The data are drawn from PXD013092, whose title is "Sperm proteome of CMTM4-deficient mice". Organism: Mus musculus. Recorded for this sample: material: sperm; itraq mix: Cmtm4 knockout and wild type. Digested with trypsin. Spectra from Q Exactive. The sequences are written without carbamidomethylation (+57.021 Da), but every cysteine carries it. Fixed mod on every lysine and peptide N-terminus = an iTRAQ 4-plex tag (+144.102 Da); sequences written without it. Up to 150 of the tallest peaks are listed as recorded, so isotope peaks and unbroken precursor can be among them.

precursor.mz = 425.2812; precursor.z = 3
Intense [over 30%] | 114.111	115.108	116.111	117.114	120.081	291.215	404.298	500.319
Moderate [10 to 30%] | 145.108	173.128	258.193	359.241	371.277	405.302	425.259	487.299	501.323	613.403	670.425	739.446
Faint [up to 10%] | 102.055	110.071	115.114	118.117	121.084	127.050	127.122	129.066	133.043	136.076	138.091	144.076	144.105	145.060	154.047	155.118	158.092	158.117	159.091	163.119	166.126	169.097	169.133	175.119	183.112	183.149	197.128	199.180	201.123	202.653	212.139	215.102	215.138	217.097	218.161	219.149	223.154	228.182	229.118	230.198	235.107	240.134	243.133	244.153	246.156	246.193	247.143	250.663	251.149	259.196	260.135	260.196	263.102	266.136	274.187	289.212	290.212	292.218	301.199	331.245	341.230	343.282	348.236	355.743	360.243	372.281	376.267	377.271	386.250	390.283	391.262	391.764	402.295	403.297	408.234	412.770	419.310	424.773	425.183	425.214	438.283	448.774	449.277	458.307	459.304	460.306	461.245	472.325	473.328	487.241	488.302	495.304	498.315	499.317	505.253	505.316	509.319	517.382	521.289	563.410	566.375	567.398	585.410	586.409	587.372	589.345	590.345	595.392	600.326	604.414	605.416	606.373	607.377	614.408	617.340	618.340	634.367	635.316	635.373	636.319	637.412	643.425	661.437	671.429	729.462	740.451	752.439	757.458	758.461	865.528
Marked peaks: 291.215 -> y1 | 404.298 -> y2 | 202.653 -> y2++ | 517.382 -> y3 | 604.414 -> y4 | 661.437 -> y5 | 258.193 -> b1 | 371.277 -> b2 | 500.319 -> b3 | 613.403 -> b4 | 670.425 -> b5 | 757.458 -> b6 | 274.187 -> y1-NH3 | 643.425 -> y5-H2O | 595.392 -> b4-H2O | 739.446 -> b6-H2O | 230.198 -> a1 | 343.282 -> a2 | 472.325 -> a3 | 585.410 -> a4 | 729.462 -> a6 | 127.050 -> int GS-H2O | 145.060 -> int GS | 173.128 -> int SI-CO | 183.112 -> int SI-H2O | 201.123 -> int SI | 215.138 -> int LE-CO | 243.133 -> int LE | 102.055 -> imm(E) | 145.108 -> whole tag | 114.111 -> reporter ion | 115.108 -> reporter ion | 115.114 -> reporter ion | 116.111 -> reporter ion | 117.114 -> reporter ion | 118.117 -> reporter ion iso1 | 259.196 -> b1 iso1 | 292.218 -> y1 iso1 | 372.281 -> b2 iso1 | 405.302 -> y2 iso1 | 473.328 -> a3 iso1 | 501.323 -> b3 iso1 | 586.409 -> a4 iso1 | 605.416 -> y4 iso1 | 614.408 -> b4 iso1 | 671.429 -> b5 iso1 | 740.451 -> b6-H2O iso1 | 758.461 -> b6 iso1
Candidate: ILELGSILK
Reliability: 99%
Modifications: only the fixed ones
Formula: C54[13C]6H108N12[15N]2O15
Calculated monoisotopic mass: 1272.8261 Da
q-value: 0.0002
Protein: Armadillo-like helical domain containing 2 (Armh2, A0A286YCZ6)
Residues: 65-73
Measured neutral mass: 1272.822 Da
Order taken from the database: none